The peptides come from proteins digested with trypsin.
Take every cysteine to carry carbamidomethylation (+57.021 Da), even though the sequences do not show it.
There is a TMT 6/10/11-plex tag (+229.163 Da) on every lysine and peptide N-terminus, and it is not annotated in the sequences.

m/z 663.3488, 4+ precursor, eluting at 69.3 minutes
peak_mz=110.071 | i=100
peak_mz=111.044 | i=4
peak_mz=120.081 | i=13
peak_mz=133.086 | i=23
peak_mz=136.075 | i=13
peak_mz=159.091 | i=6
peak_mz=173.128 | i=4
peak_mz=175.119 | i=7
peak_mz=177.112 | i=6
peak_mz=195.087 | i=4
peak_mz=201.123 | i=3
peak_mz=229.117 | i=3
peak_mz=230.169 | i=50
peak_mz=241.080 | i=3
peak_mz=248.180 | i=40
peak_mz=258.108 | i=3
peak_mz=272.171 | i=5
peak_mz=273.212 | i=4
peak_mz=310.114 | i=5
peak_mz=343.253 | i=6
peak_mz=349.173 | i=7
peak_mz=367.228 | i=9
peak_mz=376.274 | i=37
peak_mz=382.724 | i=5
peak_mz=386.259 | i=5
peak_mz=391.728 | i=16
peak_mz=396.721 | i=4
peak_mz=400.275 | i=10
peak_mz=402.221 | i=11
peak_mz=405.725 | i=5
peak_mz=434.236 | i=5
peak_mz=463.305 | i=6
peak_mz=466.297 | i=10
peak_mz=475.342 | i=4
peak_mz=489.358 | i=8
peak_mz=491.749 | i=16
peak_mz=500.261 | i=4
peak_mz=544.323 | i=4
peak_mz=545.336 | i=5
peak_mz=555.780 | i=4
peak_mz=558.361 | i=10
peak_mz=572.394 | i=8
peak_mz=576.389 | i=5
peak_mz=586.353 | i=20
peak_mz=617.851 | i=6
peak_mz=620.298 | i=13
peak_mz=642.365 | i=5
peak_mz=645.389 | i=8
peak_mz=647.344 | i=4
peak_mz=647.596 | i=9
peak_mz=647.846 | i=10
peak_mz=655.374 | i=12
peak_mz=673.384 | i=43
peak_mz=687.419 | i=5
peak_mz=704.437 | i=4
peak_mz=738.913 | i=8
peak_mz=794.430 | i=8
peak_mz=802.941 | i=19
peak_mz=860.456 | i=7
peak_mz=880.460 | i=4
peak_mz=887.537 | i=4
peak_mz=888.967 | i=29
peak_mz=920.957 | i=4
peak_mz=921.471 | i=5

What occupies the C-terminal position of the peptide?
K (lysine).

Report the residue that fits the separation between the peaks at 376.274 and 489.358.
Observed difference: 113.084. Matching residue: leucine or isoleucine (L/I). Residue mass: 113.084.

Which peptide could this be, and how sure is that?
LGWSHGDQEIFTREEM(+15.99)IK
Assignment confidence: near certain

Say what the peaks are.
376.274 -> y1+ | 489.358 -> y2+ | 343.253 -> b1+ | 400.275 -> b2+ | 586.353 -> b3+ | 673.384 -> b4+ | 405.725 -> b5++ | 434.236 -> b6++ | 491.749 -> b7++ | 555.780 -> b8++ | 620.298 -> b9++ | 572.394 -> y3-CH4SO+ | 655.374 -> b4-H2O+ | 396.721 -> b5-H2O++ | 558.361 -> a3+ | 645.389 -> a4+ | 647.344 -> parent-CH4SO++++ | 195.087 -> HG internal | 258.108 -> QE internal | 310.114 -> HGD internal | 110.071 -> immonium H | 120.081 -> immonium F | 159.091 -> immonium W | 230.169 -> whole tag | 647.596 -> parent-CH4SO++++ isotope | 647.846 -> parent-CH4SO++++ 2nd isotope

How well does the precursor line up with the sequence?
The m/z should be 663.3479 in theory, so the error is +1.3 ppm.

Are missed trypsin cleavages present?
Missed sites: 1, after R13.